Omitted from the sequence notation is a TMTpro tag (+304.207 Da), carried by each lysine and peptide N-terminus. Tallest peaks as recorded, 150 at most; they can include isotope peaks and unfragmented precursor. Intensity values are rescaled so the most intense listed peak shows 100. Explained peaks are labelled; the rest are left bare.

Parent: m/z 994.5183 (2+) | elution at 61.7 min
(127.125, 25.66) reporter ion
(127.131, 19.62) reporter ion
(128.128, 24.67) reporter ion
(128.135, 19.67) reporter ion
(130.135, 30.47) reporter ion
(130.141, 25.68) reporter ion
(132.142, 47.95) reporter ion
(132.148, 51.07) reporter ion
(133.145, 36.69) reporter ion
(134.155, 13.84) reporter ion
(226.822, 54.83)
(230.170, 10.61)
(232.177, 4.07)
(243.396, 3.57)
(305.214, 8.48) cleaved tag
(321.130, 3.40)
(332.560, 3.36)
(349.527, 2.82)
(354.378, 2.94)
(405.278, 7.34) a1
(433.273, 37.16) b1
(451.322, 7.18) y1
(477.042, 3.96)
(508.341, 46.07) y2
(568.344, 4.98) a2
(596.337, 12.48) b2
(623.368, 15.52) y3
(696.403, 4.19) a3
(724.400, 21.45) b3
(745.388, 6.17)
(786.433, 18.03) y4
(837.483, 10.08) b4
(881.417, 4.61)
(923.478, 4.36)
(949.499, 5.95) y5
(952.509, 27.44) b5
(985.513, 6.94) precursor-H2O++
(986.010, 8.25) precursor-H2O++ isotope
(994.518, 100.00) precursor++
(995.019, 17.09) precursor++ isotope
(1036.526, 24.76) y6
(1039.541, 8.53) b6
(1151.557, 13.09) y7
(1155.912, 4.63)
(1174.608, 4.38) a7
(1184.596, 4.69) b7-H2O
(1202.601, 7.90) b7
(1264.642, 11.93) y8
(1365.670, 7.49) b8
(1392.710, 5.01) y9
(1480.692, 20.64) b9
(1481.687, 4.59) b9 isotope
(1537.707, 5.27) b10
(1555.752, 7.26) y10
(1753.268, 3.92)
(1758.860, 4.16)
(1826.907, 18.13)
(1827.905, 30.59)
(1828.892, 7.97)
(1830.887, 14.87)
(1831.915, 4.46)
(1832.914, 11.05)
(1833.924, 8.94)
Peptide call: QYQLDSYYDGK (confidence 0.99)
Monoisotopic mass: 1987.0184 Da
Precursor mass error: +1.8 ppm
Organism: Bdellovibrio bacteriovorus
Order taken from the database: none

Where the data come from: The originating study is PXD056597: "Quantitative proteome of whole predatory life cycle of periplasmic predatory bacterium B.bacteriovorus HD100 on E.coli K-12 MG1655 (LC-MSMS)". This one is from Bdellovibrio bacteriovorus HD100. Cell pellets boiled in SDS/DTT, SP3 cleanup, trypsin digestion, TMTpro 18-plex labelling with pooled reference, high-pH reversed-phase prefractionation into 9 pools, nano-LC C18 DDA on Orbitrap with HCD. The sample: strain: HD100 and K-12 MG1655; material: cell pellet; genotype: wild type; medium: Ca/HEPES buffer. enzyme=trypsin. Acquisition instrument: Orbitrap Fusion Lumos.